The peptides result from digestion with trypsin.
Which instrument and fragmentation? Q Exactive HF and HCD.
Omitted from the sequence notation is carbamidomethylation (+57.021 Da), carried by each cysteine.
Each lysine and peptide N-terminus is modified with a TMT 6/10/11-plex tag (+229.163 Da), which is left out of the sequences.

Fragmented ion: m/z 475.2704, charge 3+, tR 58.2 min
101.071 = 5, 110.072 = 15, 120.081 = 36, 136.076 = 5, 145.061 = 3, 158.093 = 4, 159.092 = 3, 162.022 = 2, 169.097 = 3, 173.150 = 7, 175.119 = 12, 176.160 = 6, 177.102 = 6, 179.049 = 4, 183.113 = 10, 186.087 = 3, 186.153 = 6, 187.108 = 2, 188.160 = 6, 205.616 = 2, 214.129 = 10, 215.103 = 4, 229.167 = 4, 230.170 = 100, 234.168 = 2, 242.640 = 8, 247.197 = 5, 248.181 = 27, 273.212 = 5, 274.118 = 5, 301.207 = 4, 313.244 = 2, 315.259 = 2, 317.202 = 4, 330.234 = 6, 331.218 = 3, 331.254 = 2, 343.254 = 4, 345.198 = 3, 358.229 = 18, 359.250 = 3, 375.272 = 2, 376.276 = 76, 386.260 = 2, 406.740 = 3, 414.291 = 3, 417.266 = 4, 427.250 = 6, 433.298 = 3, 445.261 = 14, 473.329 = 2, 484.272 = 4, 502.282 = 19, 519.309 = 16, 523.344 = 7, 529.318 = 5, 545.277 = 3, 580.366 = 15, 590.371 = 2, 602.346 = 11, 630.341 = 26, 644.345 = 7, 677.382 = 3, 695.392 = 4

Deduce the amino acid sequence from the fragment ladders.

Precursor m/z 475.2704 at 3+ works out to 1422.789 Da neutral mass.

The y series is read from the C-terminus and starts from water plus a proton (19.018):
y1 376.276: +357.258 = K(+229.16)
y2 523.344: +147.068 = F
y3 580.366: +57.022 = G
y4 695.392: +115.026 = D
The whole peptide (MH+) lies 728.40 above the last y ion, matching an unread stretch

Start at 1.007 (a proton) and follow the b series from the N-terminus:
b1 358.229: +357.222 = Q with the terminal +229.16
b2 445.261: +87.032 = S
b3 502.282: +57.021 = G
b4 630.341: +128.059 = Q

From b 630.341, y 695.392 and the neutral mass: 99.07 = V

The matched sequence, QSGQVDGFK, has a theoretical mass of 1422.787 Da.

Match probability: 0.99
Fragment annotation:
- 101.071: Q immonium
- 120.081: F immonium
- 145.061: int. SG
- 158.093: int. GQ-CO
- 186.087: int. GQ
- 187.108: int. VD-CO
- 215.103: int. VD
- 230.170: whole tag
- 330.234: a1
- 358.229: b1
- 359.250: y1-NH3
- 376.276: y1
- 417.266: a2
- 427.250: b2-H2O
- 445.261: b2
- 484.272: b3-H2O
- 502.282: b3
- 523.344: y2
- 580.366: y3
- 602.346: a4
- 630.341: b4
- 677.382: y4-H2O
- 695.392: y4